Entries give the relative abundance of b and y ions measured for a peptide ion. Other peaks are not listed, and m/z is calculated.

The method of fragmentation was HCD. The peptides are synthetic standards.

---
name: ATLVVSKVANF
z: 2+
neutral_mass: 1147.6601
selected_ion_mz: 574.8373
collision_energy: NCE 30
peaks:
- mz: 166.086
  intensity: 1042
  annotation: "y1"
- mz: 173.092
  intensity: 2396
  annotation: "b2"
- mz: 280.129
  intensity: 833
  annotation: "y2"
- mz: 286.176
  intensity: 2500
  annotation: "b3"
- mz: 385.245
  intensity: 3230
  annotation: "b4"
- mz: 484.313
  intensity: 625
  annotation: "b5"
- mz: 578.330
  intensity: 1459
  annotation: "y5"
- mz: 665.362
  intensity: 5625
  annotation: "y6"
- mz: 764.430
  intensity: 10000
  annotation: "y7"
- mz: 798.508
  intensity: 625
  annotation: "b8"
- mz: 863.499
  intensity: 4480
  annotation: "y8"
- mz: 869.545
  intensity: 833
  annotation: "b9"
- mz: 976.583
  intensity: 938
  annotation: "y9"
- mz: 983.588
  intensity: 521
  annotation: "b10"

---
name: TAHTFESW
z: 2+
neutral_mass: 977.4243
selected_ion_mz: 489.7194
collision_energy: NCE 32
peaks:
- mz: 173.092
  intensity: 400
  annotation: "b2"
- mz: 205.097
  intensity: 10000
  annotation: "y1"
- mz: 206.103
  intensity: 800
  annotation: "b4^2"
- mz: 292.129
  intensity: 5898
  annotation: "y2"
- mz: 310.151
  intensity: 5000
  annotation: "b3"
- mz: 411.199
  intensity: 3799
  annotation: "b4"
- mz: 558.267
  intensity: 1600
  annotation: "b5"
- mz: 568.240
  intensity: 300
  annotation: "y4"
- mz: 669.288
  intensity: 1600
  annotation: "y5"
- mz: 687.310
  intensity: 3501
  annotation: "b6"
- mz: 774.342
  intensity: 2100
  annotation: "b7"

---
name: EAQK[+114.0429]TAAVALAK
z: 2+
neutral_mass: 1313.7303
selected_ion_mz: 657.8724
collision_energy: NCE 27
peaks:
- mz: 147.113
  intensity: 1500
  annotation: "y1"
- mz: 201.087
  intensity: 400
  annotation: "b2"
- mz: 218.150
  intensity: 3401
  annotation: "y2"
- mz: 329.146
  intensity: 1000
  annotation: "b3"
- mz: 331.234
  intensity: 2000
  annotation: "y3"
- mz: 402.271
  intensity: 4099
  annotation: "y4"
- mz: 493.803
  intensity: 1400
  annotation: "y9^2"
- mz: 501.340
  intensity: 1100
  annotation: "y5"
- mz: 557.833
  intensity: 3799
  annotation: "y10^2"
- mz: 571.283
  intensity: 1000
  annotation: "b4"
- mz: 572.377
  intensity: 2200
  annotation: "y6"
- mz: 593.351
  intensity: 1500
  annotation: "y11^2"
- mz: 643.414
  intensity: 5098
  annotation: "y7"
- mz: 672.331
  intensity: 500
  annotation: "b5"
- mz: 743.368
  intensity: 400
  annotation: "b6"
- mz: 744.461
  intensity: 10000
  annotation: "y8"
- mz: 814.405
  intensity: 400
  annotation: "b7"
- mz: 913.474
  intensity: 400
  annotation: "b8"
- mz: 984.511
  intensity: 600
  annotation: "b9"
- mz: 986.599
  intensity: 5498
  annotation: "y9"
- mz: 1097.595
  intensity: 400
  annotation: "b10"
- mz: 1114.658
  intensity: 800
  annotation: "y10"
- mz: 1168.632
  intensity: 400
  annotation: "b11"

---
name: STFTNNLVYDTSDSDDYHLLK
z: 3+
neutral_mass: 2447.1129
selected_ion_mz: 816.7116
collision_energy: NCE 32
peaks:
- mz: 147.113
  intensity: 4900
  annotation: "y1"
- mz: 189.087
  intensity: 7798
  annotation: "b2"
- mz: 260.197
  intensity: 6802
  annotation: "y2"
- mz: 373.281
  intensity: 4399
  annotation: "y3"
- mz: 437.203
  intensity: 1500
  annotation: "b4"
- mz: 510.340
  intensity: 3999
  annotation: "y4"
- mz: 596.778
  intensity: 2300
  annotation: "y10^2"
- mz: 647.302
  intensity: 3701
  annotation: "y11^2"
- mz: 665.289
  intensity: 2800
  annotation: "b6"
- mz: 673.403
  intensity: 4299
  annotation: "y5"
- mz: 778.373
  intensity: 2200
  annotation: "b7"
- mz: 786.347
  intensity: 2700
  annotation: "y13^2"
- mz: 788.430
  intensity: 3101
  annotation: "y6"
- mz: 835.881
  intensity: 2000
  annotation: "y14^2"
- mz: 903.457
  intensity: 3000
  annotation: "y7"
- mz: 990.489
  intensity: 6401
  annotation: "y8"
- mz: 1105.516
  intensity: 4199
  annotation: "y9"
- mz: 1192.548
  intensity: 7598
  annotation: "y10"
- mz: 1293.596
  intensity: 5698
  annotation: "y11"
- mz: 1408.623
  intensity: 8599
  annotation: "y12"
- mz: 1571.686
  intensity: 10000
  annotation: "y13"
- mz: 1670.754
  intensity: 3101
  annotation: "y14"